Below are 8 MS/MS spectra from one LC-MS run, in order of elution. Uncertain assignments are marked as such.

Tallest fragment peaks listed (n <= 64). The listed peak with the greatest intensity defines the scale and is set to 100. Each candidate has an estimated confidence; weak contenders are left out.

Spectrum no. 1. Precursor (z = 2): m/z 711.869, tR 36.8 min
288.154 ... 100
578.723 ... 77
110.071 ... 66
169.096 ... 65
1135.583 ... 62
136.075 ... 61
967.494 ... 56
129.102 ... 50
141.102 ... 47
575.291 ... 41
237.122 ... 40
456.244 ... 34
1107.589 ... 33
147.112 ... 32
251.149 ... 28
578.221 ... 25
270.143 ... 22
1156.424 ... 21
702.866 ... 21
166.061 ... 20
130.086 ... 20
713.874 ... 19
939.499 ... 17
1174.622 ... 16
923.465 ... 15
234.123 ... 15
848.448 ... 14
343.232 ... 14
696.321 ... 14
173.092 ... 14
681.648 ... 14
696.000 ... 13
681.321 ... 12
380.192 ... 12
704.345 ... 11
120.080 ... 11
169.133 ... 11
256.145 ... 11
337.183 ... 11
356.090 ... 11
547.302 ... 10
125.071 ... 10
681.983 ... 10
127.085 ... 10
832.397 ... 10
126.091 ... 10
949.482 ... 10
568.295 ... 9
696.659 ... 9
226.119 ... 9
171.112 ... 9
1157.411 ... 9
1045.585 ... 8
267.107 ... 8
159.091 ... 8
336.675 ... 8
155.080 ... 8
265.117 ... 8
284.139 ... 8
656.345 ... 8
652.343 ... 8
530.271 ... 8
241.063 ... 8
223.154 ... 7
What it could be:
1. RPSYAPPPTPAPAT, 0.75
2. something else, 0.25
Fragment ions: 136.08 imm. Y, 173.09 y2-H2O, 270.14 y3-H2O, 288.15 y3, 337.18 internal-PAPA, 456.24 y5, 568.30 b11++, 575.29 b5, 652.34 b13++, 702.87 precursor-H2O++, 848.45 y9, 939.50 a9, 949.48 b9-H2O, 967.49 b9, 1107.59 a11, 1135.58 b11

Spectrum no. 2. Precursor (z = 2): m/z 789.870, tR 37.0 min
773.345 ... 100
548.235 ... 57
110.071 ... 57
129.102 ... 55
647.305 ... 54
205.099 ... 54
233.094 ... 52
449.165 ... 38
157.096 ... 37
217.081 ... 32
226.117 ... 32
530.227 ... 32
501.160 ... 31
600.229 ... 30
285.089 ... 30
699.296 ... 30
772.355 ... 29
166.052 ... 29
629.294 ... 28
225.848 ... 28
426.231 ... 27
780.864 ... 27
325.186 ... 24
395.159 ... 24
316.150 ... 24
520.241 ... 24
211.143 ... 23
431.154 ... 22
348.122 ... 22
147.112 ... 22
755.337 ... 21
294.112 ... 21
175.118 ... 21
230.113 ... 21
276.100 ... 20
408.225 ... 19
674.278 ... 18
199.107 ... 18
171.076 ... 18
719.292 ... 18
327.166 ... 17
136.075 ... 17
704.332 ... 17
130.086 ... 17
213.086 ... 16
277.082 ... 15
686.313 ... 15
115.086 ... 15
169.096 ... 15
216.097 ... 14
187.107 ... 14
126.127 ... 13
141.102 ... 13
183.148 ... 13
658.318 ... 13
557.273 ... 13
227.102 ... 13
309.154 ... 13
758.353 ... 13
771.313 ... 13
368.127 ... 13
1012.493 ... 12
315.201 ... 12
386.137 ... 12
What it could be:
1. TPVANQSSNLTATQM[+15.9949], 0.60
2. something else, 0.40
Fragment ions: 166.05 y1, 199.11 b2, 230.11 y2-CH4SO, 276.10 y2-H2O, 277.08 y2-NH3, 294.11 y2, 395.16 y3, 449.17 y4-NH3, 780.86 precursor-H2O++, 1012.49 b10

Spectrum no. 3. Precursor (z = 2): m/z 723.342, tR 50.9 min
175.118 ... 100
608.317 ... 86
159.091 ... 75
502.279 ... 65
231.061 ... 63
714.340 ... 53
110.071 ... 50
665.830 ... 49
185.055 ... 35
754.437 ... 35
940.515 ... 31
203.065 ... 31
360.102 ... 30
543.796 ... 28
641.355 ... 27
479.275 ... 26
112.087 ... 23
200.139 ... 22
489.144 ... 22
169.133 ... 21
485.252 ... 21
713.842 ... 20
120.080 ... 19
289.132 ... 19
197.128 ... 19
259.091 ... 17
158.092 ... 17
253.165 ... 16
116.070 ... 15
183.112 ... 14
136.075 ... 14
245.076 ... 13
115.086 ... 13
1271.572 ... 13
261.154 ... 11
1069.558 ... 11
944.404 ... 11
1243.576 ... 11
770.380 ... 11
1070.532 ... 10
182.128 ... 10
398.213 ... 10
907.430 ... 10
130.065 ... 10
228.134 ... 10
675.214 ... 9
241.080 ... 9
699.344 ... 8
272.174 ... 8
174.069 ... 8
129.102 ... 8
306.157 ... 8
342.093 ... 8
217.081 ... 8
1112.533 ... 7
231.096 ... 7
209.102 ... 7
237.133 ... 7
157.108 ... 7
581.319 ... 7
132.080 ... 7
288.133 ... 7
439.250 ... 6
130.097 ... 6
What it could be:
1. DDEEWLRPVMR, 0.99
Fragment ions: 112.09 imm. R-NH3, 157.11 y1-H2O, 158.09 y1-NH3, 159.09 imm. W, 169.13 internal-PV-CO, 175.12 y1, 197.13 internal-PV, 203.07 a2, 217.08 internal-DE-CO, 231.06 b2, 231.10 internal-EE-CO, 241.08 internal-EE-H2O, 245.08 internal-DE, 259.09 internal-EE, 289.13 y2-NH3, 306.16 y2, 342.09 b3-H2O, 360.10 b3, 479.28 y7++, 485.25 y4-NH3, 489.14 b4, 502.28 y4, 543.80 y8++, 608.32 y9++, 641.36 y5-NH3, 665.83 y10++, 714.34 precursor-H2O++, 754.44 y6-NH3, 940.52 y7-NH3, 944.40 b7, 1069.56 y8-NH3, 1243.58 a10, 1271.57 b10

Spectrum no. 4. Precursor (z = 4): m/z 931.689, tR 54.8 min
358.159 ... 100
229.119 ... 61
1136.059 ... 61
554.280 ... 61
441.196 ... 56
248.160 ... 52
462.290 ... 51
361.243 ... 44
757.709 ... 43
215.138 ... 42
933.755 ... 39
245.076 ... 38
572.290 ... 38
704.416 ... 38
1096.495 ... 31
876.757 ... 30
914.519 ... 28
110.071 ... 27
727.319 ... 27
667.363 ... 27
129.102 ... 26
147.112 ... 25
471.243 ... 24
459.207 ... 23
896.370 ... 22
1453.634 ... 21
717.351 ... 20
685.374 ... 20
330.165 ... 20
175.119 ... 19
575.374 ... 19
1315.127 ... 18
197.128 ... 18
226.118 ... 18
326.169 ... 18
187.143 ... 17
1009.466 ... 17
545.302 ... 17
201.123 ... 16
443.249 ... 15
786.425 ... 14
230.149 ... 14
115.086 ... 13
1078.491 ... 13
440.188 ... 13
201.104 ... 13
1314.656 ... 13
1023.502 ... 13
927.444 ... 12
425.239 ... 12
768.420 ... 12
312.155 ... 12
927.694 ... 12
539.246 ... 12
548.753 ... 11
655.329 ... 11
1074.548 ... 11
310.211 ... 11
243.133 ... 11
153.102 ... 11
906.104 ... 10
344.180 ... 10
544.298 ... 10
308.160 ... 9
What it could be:
1. TSNHVGNGEISPMEPQGTLDITQQDTAK[+57.0215]GDQLER, 0.35
2. something else, 0.65
Fragment ions: 110.07 imm. H, 175.12 y1, 312.16 internal-EIS-H2O, 330.17 internal-EIS, 440.19 b4, 443.25 internal-TLDI, 545.30 y4, 548.75 b11++, 717.35 y6, 727.32 b14++, 757.71 y20+++, 876.76 y23+++, 1009.47 b10, 1023.50 y18++, 1074.55 y9, 1078.49 b11-H2O, 1096.50 b11, 1136.06 y20++, 1453.63 b14

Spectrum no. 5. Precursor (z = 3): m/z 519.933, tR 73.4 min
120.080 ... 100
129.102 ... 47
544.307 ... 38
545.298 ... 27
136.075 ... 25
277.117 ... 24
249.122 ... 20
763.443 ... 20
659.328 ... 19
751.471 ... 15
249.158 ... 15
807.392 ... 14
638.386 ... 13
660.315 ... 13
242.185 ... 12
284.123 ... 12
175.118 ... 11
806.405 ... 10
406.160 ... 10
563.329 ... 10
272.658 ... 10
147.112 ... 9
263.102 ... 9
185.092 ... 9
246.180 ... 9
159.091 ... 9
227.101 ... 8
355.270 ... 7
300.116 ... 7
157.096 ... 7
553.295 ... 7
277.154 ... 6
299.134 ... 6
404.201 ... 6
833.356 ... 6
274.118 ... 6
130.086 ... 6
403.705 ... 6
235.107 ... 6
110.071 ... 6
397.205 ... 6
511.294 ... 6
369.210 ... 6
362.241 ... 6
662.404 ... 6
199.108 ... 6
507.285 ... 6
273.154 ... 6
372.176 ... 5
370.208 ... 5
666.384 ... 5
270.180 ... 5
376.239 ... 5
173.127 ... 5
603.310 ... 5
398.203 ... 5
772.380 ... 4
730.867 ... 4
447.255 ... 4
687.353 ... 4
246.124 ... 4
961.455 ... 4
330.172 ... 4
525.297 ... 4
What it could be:
1. PSWIIKDDAEVER, 0.60
2. something else, 0.40
Fragment ions: 157.10 a2, 159.09 imm. W, 175.12 y1, 185.09 b2, 603.31 y5, 687.35 y11++, 730.87 y12++, 833.36 y7, 961.46 y8

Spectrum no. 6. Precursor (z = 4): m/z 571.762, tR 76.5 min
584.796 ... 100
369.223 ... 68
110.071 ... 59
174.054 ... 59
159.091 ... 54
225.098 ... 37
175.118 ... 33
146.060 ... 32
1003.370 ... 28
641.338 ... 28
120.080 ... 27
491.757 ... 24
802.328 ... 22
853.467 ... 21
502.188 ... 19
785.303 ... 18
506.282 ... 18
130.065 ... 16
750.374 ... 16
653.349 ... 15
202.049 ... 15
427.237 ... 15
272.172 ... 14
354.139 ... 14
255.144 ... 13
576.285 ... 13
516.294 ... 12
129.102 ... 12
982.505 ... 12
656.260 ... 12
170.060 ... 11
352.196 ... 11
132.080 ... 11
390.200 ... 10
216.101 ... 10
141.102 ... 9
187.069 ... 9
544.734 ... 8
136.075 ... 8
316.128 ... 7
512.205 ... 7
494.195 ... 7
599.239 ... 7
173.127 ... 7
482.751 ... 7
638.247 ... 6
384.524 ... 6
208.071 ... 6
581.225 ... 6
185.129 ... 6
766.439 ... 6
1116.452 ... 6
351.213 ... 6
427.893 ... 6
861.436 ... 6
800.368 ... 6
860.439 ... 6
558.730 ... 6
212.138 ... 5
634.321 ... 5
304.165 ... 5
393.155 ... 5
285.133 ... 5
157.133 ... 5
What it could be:
1. SHEGTSGEW[+31.9898]IWESLFHPPR, 0.90
Fragment ions: 110.07 imm. H, 120.08 imm. F, 159.09 imm. W, 175.12 y1, 187.07 internal-EG, 225.10 b2, 255.14 y2-NH3, 272.17 y2, 285.13 internal-FH, 316.13 internal-WE, 351.21 y3-H2O, 352.20 y3-NH3, 354.14 b3, 369.22 y3, 390.20 y9+++, 393.16 b8++, 427.24 y7++, 427.89 y10+++, 482.75 y8-H2O++, 491.76 y8++, 494.20 b5-H2O, 502.19 b9++, 506.28 y4, 512.21 b5, 558.73 b10++, 576.29 y9-NH3++, 581.23 b6-H2O, 584.80 y9++, 599.24 b6, 638.25 b7-H2O, 641.34 y10++, 653.35 y5, 656.26 b7, 750.37 y11++, 766.44 y6, 785.30 b8, 853.47 y7, 982.51 y8, 1003.37 b9, 1116.45 b10

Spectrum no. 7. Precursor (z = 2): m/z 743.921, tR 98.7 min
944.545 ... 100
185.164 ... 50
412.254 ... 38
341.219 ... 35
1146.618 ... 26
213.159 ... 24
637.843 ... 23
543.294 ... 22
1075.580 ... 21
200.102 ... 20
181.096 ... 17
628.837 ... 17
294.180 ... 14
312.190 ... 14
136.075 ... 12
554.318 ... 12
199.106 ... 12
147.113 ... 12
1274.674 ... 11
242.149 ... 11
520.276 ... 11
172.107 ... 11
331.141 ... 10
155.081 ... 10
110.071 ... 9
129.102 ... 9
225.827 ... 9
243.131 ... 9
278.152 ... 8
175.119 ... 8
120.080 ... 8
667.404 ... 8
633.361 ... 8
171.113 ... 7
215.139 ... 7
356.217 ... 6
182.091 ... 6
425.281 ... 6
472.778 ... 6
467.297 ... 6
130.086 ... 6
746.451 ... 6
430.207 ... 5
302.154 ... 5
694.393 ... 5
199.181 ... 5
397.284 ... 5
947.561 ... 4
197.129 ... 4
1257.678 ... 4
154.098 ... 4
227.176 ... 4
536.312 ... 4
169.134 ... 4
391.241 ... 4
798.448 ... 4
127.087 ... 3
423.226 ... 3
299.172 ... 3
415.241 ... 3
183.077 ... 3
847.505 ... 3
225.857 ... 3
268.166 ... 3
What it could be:
1. VIQAMPTLIELMK, 0.99
Fragment ions: 129.10 y1-H2O, 130.09 y1-NH3, 147.11 y1, 171.11 internal-PT-CO, 172.11 internal-QA-CO, 181.10 internal-PT-H2O, 185.16 a2, 197.13 internal-TL-H2O, 199.11 internal-PT, 199.18 internal-LI-CO, 200.10 internal-QA, 213.16 b2, 215.14 internal-TL, 227.18 internal-LI, 242.15 internal-IQ, 243.13 internal-IE, 278.15 y2, 294.18 internal-PTL-H2O, 312.19 internal-PTL, 331.14 internal-QAM, 341.22 b3, 356.22 internal-LIE, 391.24 y3, 412.25 b4, 415.24 y7-H2O++, 472.78 y8++, 520.28 y4, 543.29 b5, 554.32 internal-PTLIE, 628.84 y11-H2O++, 633.36 y5, 637.84 y11++, 667.40 internal-PTLIEL, 694.39 y12++, 746.45 y6, 847.51 y7, 944.55 y8, 1075.58 y9, 1146.62 y10, 1274.67 y11

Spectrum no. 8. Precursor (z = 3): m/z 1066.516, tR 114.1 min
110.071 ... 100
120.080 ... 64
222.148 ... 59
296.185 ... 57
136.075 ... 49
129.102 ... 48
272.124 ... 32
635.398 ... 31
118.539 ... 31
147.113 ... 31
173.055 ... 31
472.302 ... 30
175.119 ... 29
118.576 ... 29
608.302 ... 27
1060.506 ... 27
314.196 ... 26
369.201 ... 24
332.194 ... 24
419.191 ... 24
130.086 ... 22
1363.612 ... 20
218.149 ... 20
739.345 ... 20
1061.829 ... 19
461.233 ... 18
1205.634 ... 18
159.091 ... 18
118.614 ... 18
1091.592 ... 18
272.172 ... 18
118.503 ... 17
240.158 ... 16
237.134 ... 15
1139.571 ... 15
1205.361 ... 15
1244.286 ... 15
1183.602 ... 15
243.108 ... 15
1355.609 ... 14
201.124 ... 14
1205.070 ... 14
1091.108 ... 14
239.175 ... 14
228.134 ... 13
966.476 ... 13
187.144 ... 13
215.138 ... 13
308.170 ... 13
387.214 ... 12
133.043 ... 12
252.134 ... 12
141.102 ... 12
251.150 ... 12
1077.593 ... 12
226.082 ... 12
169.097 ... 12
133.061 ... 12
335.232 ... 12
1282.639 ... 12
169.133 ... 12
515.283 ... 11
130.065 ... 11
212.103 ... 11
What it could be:
1. TKLKNQEYETLDHLEC[+57.0215]DLNLMFENAK at M+1, 0.90
Fragment ions: 110.07 imm. H, 120.08 imm. F, 129.10 y1-H2O, 130.09 y1-NH3, 133.04 imm. C(cam), 136.08 imm. Y, 147.11 y1, 201.12 y2-NH3, 218.15 y2, 332.19 y3, 461.23 y4, 608.30 y5, 739.35 y6, 966.48 y8, 1060.51 precursor-NH3+++, 1363.61 y22++

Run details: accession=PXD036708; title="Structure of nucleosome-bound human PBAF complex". Sample species: Homo sapiens. Enzyme used for proteolysis: trypsin. Instrument = Q Exactive; fragmentation = HCD.